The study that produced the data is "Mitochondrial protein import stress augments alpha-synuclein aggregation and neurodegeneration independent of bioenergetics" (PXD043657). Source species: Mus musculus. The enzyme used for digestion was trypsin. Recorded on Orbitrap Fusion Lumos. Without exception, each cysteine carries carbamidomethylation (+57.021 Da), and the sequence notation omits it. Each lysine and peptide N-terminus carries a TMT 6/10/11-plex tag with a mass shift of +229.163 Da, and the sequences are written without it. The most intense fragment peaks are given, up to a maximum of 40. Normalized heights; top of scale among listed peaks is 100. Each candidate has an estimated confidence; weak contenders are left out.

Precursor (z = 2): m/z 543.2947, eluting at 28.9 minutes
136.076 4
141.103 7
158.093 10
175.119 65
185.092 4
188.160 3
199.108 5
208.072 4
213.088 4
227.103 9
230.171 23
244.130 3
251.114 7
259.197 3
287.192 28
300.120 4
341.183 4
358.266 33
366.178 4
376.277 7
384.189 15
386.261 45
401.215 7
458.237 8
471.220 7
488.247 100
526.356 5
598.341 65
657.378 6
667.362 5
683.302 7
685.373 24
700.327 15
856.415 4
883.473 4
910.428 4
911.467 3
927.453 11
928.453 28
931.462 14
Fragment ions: 175.119 is y1 +R; 401.215 is y3 +PE; 488.247 is y4 +S; 700.327 is y6 +PD; 287.192 is b1 +G; 386.261 is b2 +V; 598.341 is b4 +PD; 685.373 is b5 +S; 911.467 is b7 +PE; 158.093 is y1-NH3; 384.189 is y3-NH3; 471.220 is y4-NH3; 683.302 is y6-NH3; 667.362 is b5-H2O; 259.197 is a1; 358.266 is a2; 657.378 is a5; 883.473 is a7; 185.092 is int. SP; 199.108 is int. PE-CO; 213.088 is int. PD; 227.103 is int. PE; 300.120 is int. PDS; 230.171 is whole tag
First choice: GVPDSPER (0.99)
Chemical formula: C43[13C]4H77N12[15N]O16; Theoretical neutral mass: 1084.5716 Da; Matched intensity: 81%; Backbone bonds with an ion: 5 of 7; Protein match: Glutamate decarboxylase 1 (Gad1, P48318); Taxon: Mus musculus; Measured neutral mass: 1084.575 Da; Stretches of unproven order: P3-D4, P6-E7